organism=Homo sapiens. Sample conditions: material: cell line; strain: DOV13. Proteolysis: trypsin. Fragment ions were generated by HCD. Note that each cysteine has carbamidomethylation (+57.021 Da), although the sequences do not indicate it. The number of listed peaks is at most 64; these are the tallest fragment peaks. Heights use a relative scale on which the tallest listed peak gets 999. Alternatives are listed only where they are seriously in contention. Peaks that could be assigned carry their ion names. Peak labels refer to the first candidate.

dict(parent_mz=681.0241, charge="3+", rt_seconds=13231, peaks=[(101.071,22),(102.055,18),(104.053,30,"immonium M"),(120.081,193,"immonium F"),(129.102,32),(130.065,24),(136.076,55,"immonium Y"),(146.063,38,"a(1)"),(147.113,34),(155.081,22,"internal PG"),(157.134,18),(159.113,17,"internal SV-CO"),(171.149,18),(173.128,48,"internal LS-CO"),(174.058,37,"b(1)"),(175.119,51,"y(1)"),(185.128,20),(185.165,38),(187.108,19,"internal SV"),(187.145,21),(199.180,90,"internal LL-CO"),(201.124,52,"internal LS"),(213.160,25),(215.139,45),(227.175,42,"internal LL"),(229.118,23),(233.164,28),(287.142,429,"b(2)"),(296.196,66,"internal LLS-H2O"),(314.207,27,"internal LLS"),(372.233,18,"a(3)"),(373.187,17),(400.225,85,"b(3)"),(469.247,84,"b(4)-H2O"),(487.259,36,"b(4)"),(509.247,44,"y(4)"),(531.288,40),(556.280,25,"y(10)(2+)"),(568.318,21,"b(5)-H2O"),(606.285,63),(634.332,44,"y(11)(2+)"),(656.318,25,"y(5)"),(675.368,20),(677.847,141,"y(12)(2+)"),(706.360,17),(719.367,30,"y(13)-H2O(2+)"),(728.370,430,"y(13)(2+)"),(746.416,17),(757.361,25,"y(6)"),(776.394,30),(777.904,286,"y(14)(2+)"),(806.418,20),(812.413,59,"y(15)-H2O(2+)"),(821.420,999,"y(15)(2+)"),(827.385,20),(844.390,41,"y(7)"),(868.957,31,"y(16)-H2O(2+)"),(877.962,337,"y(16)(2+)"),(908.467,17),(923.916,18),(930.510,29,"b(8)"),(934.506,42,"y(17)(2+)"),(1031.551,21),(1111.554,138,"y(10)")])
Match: [Acetyl]-MLLSVTSRPGISTFGYNR (0.99)
PTMs: acetylation on the N-terminus
Molecular formula: C90H145N25O27S
Calculated monoisotopic mass: 2040.0462 Da
Precursor error: +2.1 ppm
Measured neutral mass: 2040.050 Da
Order not shown by the fragments: P9-I11, G15-N17